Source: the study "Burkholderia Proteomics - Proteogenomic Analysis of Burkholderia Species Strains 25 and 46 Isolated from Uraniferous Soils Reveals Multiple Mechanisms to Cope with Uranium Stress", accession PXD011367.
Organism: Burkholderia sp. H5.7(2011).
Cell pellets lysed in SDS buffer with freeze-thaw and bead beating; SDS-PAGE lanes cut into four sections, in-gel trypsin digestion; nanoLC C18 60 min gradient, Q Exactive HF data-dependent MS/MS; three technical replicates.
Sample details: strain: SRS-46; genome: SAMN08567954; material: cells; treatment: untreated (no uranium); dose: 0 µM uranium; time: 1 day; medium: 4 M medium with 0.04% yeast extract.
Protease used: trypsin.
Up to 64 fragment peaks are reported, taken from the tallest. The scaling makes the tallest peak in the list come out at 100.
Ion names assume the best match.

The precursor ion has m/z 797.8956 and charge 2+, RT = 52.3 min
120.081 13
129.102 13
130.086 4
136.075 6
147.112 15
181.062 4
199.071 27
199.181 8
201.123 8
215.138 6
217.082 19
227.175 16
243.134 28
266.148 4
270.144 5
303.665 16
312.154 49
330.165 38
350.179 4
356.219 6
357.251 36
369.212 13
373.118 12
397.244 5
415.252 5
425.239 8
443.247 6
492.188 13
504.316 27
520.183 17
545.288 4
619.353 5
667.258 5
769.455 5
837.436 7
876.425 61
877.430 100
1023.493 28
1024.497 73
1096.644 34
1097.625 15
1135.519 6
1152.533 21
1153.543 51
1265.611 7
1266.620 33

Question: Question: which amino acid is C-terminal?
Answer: K (lysine).

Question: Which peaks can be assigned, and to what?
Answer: y_1 (147.11), y_3 (357.25), y_4 (504.32), y_7 (876.43), y_8 (1023.49), y_9 (1152.53), y_10 (1265.61), b_2 (217.08), b_3 (330.17), b_4 (443.25), y_1-H2O (129.10), y_1-NH3 (130.09), y_9-NH3 (1135.52), b_2-H2O (199.07), b_3-H2O (312.15), b_4-H2O (425.24), a_4 (415.25), int. LL-CO (199.18), int. SL (201.12), int. LE-CO (215.14), int. LL (227.18), int. LE (243.13), int. LLE (356.22), int. PC[Carbamidomethyl]D (373.12), int. FPC[Carbamidomethyl]D (520.18), immonium F (120.08)

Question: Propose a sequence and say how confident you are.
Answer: ESLLEFPC[Carbamidomethyl]DFPIK
Est. probability: 99%
Other contenders: none in contention